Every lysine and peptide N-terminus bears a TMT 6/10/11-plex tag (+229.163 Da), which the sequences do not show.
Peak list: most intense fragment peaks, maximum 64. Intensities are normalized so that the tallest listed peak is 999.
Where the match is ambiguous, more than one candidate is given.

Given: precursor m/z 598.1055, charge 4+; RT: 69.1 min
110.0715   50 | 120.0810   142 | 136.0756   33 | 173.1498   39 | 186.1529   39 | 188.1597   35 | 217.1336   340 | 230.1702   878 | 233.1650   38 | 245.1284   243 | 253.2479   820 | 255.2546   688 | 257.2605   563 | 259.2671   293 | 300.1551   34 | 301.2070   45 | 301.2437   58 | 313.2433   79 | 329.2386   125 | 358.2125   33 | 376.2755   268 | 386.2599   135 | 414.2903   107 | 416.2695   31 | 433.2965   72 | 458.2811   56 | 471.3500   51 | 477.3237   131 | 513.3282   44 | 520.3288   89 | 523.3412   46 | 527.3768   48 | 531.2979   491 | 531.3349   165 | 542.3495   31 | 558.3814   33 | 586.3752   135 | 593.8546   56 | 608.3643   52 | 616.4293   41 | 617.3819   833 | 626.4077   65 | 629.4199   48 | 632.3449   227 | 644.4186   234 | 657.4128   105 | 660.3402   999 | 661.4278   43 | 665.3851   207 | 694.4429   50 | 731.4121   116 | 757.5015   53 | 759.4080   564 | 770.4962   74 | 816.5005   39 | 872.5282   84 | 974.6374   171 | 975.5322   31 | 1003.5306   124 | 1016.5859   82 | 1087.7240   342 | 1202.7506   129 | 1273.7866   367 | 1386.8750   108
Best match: VSDEVPFIADLKPSGK - 99%
Modifications: only the fixed ones | Intensity explained: 61% | Cleavages seen: 14 of 15 | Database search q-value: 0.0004 | Protein match: dihydroxy-acid dehydratase (KIW84_014941, A0A9D5BNY2) | Protein's organism: Pisum sativum | Precursor neutral mass: 2388.393 Da
Assignments:
376.2755: y1
433.2965: y2
520.3288: y3
617.3819: y4
974.6374: y5
1087.7240: y6
1202.7506: y7
1273.7866: y8
1386.8750: y9
329.2386: b1
416.2695: b2
531.2979: b3
660.3402: b4
759.4080: b5
1003.5306: b7
301.2437: a1
632.3449: a4
731.4121: a5
975.5322: a7
217.1336: internal-PF-CO
245.1284: internal-PF
300.1551: internal-IAD
358.2125: internal-PFI
471.3500: internal-LK
542.3495: internal-KPS
586.3752: internal-DLK
657.4128: internal-ADLK
120.0810: F immonium
230.1702: whole tag

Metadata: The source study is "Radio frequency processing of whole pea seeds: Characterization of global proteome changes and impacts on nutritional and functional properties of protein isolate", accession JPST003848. Origin (species): Lathyrus oleraceus subsp. oleraceus. The sample: material: seed protein isolate. The proteins underwent trypsin digestion. Acquisition was done on Q Exactive.